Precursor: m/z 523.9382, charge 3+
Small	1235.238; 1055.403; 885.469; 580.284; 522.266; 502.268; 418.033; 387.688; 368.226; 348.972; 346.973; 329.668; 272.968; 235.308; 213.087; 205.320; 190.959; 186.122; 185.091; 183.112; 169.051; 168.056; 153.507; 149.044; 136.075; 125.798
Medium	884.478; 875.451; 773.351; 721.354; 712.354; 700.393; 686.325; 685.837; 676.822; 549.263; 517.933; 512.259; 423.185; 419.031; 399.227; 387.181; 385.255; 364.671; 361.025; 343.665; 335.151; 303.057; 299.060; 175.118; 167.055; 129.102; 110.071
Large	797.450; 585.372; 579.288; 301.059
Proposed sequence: KASFDHSPDSLPLR - 99%
Mods: none
Elemental formula: C69H108N20O22
Precursor mass error: -1.2 ppm
Taxon: Homo sapiens
Measured neutral mass: 1568.793 Da
Order taken from the database: S3-D5, S10-L11, P12-L13
What each peak is: 110.071 [imm H], 175.118 [y1], 183.112 [b2-NH3], 185.091 [int SP], 213.087 [int PD], 335.151 [b6-NH3++], 343.665 [b6++], 368.226 [y3-NH3], 385.255 [y3], 387.181 [b7++], 399.227 [y7++], 502.268 [y9-H2O++], 517.933 [parent-H2O+++], 549.263 [b5], 585.372 [y5], 676.822 [y12-H2O++], 685.837 [y12++], 686.325 [b6], 700.393 [y6], 712.354 [y13-H2O++], 721.354 [y13++], 773.351 [b7], 797.450 [y7], 884.478 [y8]

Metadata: Species: Homo sapiens. Proteins were proteolysed with trypsin. The method of fragmentation was HCD.